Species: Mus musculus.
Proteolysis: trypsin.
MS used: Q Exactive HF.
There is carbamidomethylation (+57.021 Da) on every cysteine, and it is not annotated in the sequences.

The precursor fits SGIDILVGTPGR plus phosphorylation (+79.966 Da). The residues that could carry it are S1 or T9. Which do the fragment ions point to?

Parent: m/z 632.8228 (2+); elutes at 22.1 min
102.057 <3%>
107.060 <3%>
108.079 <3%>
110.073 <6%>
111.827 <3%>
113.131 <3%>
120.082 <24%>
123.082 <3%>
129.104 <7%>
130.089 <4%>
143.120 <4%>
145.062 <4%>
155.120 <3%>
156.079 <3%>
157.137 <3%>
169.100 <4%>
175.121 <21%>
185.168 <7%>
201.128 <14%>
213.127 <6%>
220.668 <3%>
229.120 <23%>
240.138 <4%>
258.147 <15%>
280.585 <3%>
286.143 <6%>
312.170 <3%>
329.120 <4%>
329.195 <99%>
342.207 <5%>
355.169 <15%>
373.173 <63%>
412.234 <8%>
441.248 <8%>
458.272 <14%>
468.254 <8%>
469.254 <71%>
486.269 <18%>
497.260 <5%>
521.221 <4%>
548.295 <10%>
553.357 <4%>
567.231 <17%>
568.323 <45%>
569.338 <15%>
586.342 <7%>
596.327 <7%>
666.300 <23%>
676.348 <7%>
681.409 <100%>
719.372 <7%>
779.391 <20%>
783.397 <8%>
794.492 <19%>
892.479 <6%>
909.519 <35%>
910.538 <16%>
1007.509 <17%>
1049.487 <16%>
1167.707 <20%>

SGIDILVGT[Phospho]PGR, modified at T9. There is a fit between b4 at 373.173, y6 at 666.300 and y7 at 779.391 and T9, and none between b4 at 373.173, y6 at 666.300 and y7 at 779.391 and S1.

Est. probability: 99%
Identified fragments: 145.06: b2; 175.12: y1; 229.12: ID internal; 240.14: b3-H2O; 258.15: b3; 286.14: GID internal; 312.17: y3-NH3; 329.20: y3; 342.21: IDI internal; 355.17: b4-H2O; 373.17: b4; 412.23: y4-H3PO4; 468.25: b5-H2O; 469.25: y5-H3PO4; 486.27: b5; 567.23: y5; 568.32: y6-H3PO4; 666.30: y6; 681.41: y7-H3PO4; 779.39: y7; 794.49: y8-H3PO4; 892.48: y8; 909.52: y9-H3PO4; 1007.51: y9